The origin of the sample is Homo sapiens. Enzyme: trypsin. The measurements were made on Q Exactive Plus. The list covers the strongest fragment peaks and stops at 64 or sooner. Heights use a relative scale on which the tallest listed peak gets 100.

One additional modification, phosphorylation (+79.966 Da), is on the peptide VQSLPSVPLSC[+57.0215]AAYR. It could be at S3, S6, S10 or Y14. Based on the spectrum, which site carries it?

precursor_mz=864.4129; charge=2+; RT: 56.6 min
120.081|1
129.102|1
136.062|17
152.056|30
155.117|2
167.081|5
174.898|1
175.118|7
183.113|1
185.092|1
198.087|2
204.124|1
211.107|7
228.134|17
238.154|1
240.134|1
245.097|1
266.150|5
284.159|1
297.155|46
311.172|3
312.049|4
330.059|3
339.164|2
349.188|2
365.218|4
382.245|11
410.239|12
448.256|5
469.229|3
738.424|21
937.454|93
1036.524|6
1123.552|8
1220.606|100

S3 accounts for y_10 at 1123.552 and y_11 at 1220.606, which S6 cannot do. The signal assigned to y_8 at 937.454, y_10 at 1123.552 and y_11 at 1220.606 is compatible with S3 and not with S10. Looking at y_8 at 937.454, y_10 at 1123.552 and y_11 at 1220.606, the match is with S3, not with Y14. It sits on S3: VQS[+79.9663]LPSVPLSC[+57.0215]AAYR.

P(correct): 99%
Assigned peaks: y_1 +R 175.118 | y_8 937.454 | y_8²⁺ 469.229 | y_9 +V 1036.524 | y_10 +S 1123.552 | y_11 +P 1220.606 | b_2 +VQ 228.134 | b_2-NH3 211.107 | b_3-H3PO4 297.155 | b_4-H3PO4 410.239 | int. PS-H2O 167.081 | int. PS 185.092 | int. PSV-H2O 266.150 | int. PSV 284.159